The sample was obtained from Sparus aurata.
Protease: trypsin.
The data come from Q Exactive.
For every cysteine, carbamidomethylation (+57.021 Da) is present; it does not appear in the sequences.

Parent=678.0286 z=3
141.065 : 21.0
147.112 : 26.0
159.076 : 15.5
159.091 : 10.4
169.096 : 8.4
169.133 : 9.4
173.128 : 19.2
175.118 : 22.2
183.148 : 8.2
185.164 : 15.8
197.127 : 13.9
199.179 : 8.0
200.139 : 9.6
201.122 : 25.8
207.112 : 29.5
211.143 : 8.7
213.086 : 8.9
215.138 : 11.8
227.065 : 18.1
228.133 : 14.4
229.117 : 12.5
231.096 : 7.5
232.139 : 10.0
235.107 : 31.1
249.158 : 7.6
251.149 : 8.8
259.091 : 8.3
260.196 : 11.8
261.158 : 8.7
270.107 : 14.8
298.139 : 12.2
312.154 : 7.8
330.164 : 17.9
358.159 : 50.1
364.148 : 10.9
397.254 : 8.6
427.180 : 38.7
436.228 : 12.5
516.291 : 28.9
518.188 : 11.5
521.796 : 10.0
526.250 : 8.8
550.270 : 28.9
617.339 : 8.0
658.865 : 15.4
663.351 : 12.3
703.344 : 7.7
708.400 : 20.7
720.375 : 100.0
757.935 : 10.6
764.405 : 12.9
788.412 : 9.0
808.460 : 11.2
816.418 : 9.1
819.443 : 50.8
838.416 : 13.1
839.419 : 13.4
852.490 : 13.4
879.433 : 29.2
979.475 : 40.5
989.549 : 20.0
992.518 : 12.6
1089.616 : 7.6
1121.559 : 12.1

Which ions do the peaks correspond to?
y1 at 147.112, b2-H2O at 141.065, y12^2 at 708.400, y8 at 989.549, b2 at 159.076, y11^2 at 658.865, b3-H2O at 270.107, y7 at 852.490, y2 at 260.196, y14^2 at 808.460, y13^2 at 757.935, y3 at 397.254

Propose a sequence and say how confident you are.
GTEETVVDIVHNEVIHLK
Match probability: 99%

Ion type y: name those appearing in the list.
y1, y2, y3, y7, y8, y11, y12, y13 and y14.